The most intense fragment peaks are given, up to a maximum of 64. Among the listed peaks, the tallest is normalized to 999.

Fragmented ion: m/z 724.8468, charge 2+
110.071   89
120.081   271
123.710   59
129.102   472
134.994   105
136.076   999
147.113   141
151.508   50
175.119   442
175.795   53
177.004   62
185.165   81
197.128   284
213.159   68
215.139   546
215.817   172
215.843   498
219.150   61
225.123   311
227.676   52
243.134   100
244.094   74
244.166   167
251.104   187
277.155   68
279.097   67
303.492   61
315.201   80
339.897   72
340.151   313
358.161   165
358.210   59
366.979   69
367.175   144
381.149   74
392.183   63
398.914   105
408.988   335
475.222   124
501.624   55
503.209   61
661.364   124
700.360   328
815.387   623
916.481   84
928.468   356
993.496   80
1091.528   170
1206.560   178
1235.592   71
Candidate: ELDYLDGAVS(fo)NPK
Probability: 85%
Calculated monoisotopic mass: 1447.6831 Da | Bond coverage: 8 of 12 | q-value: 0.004 | Source protein: Phosphoglycerate kinase (LOC100831948, I1HI25) | Taxon: Brachypodium distachyon | Order taken from the database: E1-L2, G7-S10
Peaks accounted for: y1 147.113 | y2 244.166 | y3 358.210 | y7 700.360 | y8 815.387 | y9 928.468 | y10 1091.528 | y11 1206.560 | b2 243.134 | b3 358.161 | y1-H2O 129.102 | b2-H2O 225.123 | b3-H2O 340.151 | b4-H2O 503.209 | a2 215.139 | int DGA 244.094 | int DY-CO 251.104 | int YL 277.155 | int DY 279.097 | int LDY 392.183 | immonium Y 136.076

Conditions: The sample under study is from Brachypodium distachyon. The digestion used trypsin. Data were collected on Q Exactive HF. Fragments with a clear isotope pattern were recalculated as singly charged ions.